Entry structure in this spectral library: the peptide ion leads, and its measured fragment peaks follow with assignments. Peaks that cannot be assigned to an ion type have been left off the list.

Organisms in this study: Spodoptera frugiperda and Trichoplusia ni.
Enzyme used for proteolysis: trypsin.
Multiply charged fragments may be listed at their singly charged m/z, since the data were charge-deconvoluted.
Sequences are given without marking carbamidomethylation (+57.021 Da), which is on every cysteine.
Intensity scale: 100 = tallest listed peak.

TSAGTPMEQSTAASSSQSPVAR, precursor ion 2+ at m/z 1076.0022
201.105(12) internal-PM-CO
229.100(7) internal-PM
242.113(8) b3-H2O
299.136(8) b4-H2O
358.141(13) internal-PME
400.182(9) b5-H2O
442.275(12) y4
486.201(23) internal-PMEQ
529.309(11) y5
831.430(9) y8
867.401(11) y17^2+
918.460(73) y9
989.498(83) y10
1060.546(67) y11
1161.584(63) y12
1248.624(100) y13
1359.662(20) y14-NH3
1376.677(72) y14
1505.711(61) y15
1733.804(80) y17
Conf.: firm

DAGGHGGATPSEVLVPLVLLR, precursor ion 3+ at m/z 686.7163
175.119(2) y1
183.150(2) internal-PL-CO
185.164(1) internal-VL-CO
211.145(2) internal-PL
213.161(1) internal-VL
296.123(3) internal-PSE-H2O
310.213(4) internal-LVP
314.135(3) internal-PSE
401.285(2) y3
411.180(1) b10^2+
413.205(2) internal-PSEV
423.297(2) internal-LVPL
438.171(2) b5
500.357(5) y4
613.443(4) y5
623.254(4) b8
693.468(3) y6-NH3
706.291(9) b9-H2O
710.493(100) y6
724.302(20) b9
809.562(26) y7
890.377(6) b11-H2O
908.391(3) b11
922.645(20) y8
1019.419(20) b12-H2O
1021.714(4) y9
1037.430(51) b12
1108.504(4) a13
1118.485(4) b13-H2O
1136.496(32) b13
1249.580(9) b14
1348.652(4) b15
Conf.: firm

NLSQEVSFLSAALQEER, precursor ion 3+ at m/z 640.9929
120.081(33) F immonium
175.119(14) y1
200.140(26) a2
228.134(15) b2
230.113(8) internal-SAA
304.161(11) y2
343.200(5) internal-LSAA
345.141(8) internal-SQE
357.175(3) internal-QEV
371.192(3) internal-LQE
433.204(13) y3
561.264(40) y4
572.267(8) b5
671.335(8) b6
674.346(52) y5
740.357(18) b7-H2O
745.384(74) y6
758.362(11) b7
816.422(41) y7
888.415(7) b8-NH3
903.453(100) y8
905.434(12) b8
1016.542(22) y9
1250.645(14) y11
Conf.: firm

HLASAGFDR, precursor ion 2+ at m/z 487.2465
120.080(1) F immonium
158.092(1) y1-NH3
175.119(18) y1
223.156(39) a2
251.150(38) b2
273.120(1) y2-NH3
304.177(8) b3-H2O
478.243(2) prec-H2O^2+
478.746(2) prec-H2O^2+ M+1
494.230(2) y4
548.253(1) y5-NH3
652.307(16) y6
705.330(2) y7-H2O
723.342(100) y7
836.428(56) y8
Conf.: firm

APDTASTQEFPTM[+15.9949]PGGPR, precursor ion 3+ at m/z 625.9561
120.081(39) F immonium
141.102(2) a2
169.097(2) b2
171.112(3) internal-PT-CO
181.096(2) internal-PT-H2O
199.108(2) internal-PT
213.088(4) internal-PD
230.113(3) internal-TQ
242.137(4) y5^2+
258.108(3) internal-QE
284.123(3) b3
296.125(5) internal-PDT-H2O
314.134(4) internal-PDT
328.131(4) internal-PTM[+15.9949]-H2O
346.143(2) internal-PTM[+15.9949]
357.178(2) y7-H2O^2+
359.157(2) internal-TQE
367.161(4) b4-H2O
385.173(7) b4
386.215(3) y4
405.700(3) y8-H2O^2+
428.213(3) a5
438.199(3) b5-H2O
446.188(2) internal-STQE
456.209(7) b5
466.242(3) y5-NH3
472.207(2) internal-PDTAS
483.268(49) y5
488.241(3) y9^2+
525.228(3) b6-H2O
543.237(4) b6
566.308(6) y6-CH4SO
630.306(8) y6
644.292(2) b7
667.353(9) y7-CH4SO
713.339(1) y7-H2O
731.352(14) y7
754.334(10) b8-H2O
764.407(69) y8-CH4SO
772.345(13) b8
810.394(12) y8-H2O
828.404(100) y8
873.395(2) a9
883.377(9) b9-H2O
901.392(32) b9
911.477(8) y9-CH4SO
957.471(2) y9-H2O
975.474(7) y9
1030.445(3) b10-H2O
1040.519(3) y10-CH4SO
1048.462(7) b10
1104.515(2) y10
Conf.: firm